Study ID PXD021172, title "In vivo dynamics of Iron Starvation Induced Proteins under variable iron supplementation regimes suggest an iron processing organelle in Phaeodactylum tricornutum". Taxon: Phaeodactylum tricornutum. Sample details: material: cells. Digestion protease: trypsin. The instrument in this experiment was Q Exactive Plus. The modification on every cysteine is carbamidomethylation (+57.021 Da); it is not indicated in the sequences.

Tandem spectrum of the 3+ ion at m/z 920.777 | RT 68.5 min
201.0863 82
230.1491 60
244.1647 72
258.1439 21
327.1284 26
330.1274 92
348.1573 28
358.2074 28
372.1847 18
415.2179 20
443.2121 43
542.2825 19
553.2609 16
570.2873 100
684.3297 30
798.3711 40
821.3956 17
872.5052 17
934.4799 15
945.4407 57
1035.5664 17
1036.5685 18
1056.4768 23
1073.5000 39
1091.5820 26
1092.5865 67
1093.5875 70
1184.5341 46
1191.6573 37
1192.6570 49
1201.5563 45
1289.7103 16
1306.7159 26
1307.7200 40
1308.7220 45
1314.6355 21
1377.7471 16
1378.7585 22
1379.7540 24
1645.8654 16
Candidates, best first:
* AEEIVNSLGSDAM(ox)LLQQFNNPDNPK	99%
Molecular formula: C117H186N32O43S
Monoisotopic mass: 2759.3072 Da
Protein match: Cysteine synthase (CysK, B7S487)
Organism: Phaeodactylum tricornutum
Measured neutral mass: 2759.309 Da
Peak labels:
* 570.2873 = y5
* 330.1274 = b3
* 201.0863 = b2
* 244.1647 = y2
* 945.4407 = y8
* 1184.5341 = y10-NH3
* 1201.5563 = y10
* 443.2121 = b4
* 798.3711 = y7
* 1073.5000 = y9
* 684.3297 = y6
* 358.2074 = y3
* 327.1284 = internal NPD
* 1056.4768 = y9-NH3
* 258.1439 = internal SLG
* 1314.6355 = y11
* 415.2179 = a4
* 542.2825 = b5
* 372.1847 = internal NSLG
* 553.2609 = y5-NH3